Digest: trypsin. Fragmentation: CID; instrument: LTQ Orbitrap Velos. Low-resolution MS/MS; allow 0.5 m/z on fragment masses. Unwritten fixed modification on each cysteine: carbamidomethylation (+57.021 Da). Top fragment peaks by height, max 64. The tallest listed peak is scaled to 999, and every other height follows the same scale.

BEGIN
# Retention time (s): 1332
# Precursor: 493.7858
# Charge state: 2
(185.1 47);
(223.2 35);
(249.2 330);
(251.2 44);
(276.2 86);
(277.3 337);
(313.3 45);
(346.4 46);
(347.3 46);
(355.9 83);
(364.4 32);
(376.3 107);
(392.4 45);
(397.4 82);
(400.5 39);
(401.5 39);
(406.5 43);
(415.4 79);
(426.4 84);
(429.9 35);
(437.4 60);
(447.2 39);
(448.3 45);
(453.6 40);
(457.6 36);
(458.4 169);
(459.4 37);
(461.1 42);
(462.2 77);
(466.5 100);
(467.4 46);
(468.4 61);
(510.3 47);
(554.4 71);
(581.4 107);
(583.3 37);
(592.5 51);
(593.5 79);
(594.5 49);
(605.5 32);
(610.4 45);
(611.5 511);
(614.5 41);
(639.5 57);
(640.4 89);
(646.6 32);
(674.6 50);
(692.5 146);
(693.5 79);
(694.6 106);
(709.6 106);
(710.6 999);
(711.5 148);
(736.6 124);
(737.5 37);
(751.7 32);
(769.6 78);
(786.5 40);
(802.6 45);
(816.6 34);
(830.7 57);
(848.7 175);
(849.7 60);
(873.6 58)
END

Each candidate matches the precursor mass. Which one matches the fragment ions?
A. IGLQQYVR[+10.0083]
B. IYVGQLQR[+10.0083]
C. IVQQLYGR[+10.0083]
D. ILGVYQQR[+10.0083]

B, peptide IYVGQLQR[+10.0083]. In terms of matched b and y ions, the counts are 6 for A, 13 for B, 5 for C and 6 for D.

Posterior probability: 99%
Peak identities: {"a2": 249.2, "b2": 277.3, "y2": 313.3, "y6^2": 355.9, "b3": 376.3, "b4-H2O": 415.4, "y3": 426.4, "y4": 554.4, "y5-H2O": 593.5, "y5": 611.5, "b6": 674.6, "y6-H2O": 692.5, "y6": 710.6, "y6 M+1": 711.5, "b7": 802.6, "y7": 873.6}